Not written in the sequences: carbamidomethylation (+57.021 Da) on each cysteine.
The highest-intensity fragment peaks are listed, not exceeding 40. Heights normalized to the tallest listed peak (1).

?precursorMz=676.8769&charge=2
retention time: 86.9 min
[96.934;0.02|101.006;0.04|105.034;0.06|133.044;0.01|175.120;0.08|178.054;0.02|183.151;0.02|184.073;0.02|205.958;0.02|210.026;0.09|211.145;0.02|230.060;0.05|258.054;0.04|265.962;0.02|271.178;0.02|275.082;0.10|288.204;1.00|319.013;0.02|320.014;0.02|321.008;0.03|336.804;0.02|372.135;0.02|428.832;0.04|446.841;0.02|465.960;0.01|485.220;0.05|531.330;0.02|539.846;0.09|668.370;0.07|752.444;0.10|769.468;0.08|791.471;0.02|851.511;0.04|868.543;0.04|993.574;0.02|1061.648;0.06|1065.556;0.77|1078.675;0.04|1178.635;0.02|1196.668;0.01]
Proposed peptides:
#1 CNPIVPLRDLR, 99%
Modified residues: only the fixed ones
Matched intensity: 83%
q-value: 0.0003
Measured neutral mass: 1351.739 Da
Peak assignments: 133.04: a1, 175.12: y1, 183.15: internal PI-28, 211.15: internal PI, 258.05: b2-17, 271.18: y2-17, 275.08: b2, 288.20: y2, 372.14: b3, 485.22: b4, 531.33: y9-17^2, 539.85: y9^2, 668.37: parent-17^2, 752.44: y6-17, 769.47: y6, 851.51: y7-17, 868.54: y7, 1061.65: y9-17, 1065.56: b9, 1078.68: y9, 1178.64: b10

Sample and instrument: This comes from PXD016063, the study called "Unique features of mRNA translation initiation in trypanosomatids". The study's record names Leishmania tarentolae and Trypanosoma cruzi strain CL Brener. The proteins were cleaved with trypsin. Run on Q Exactive.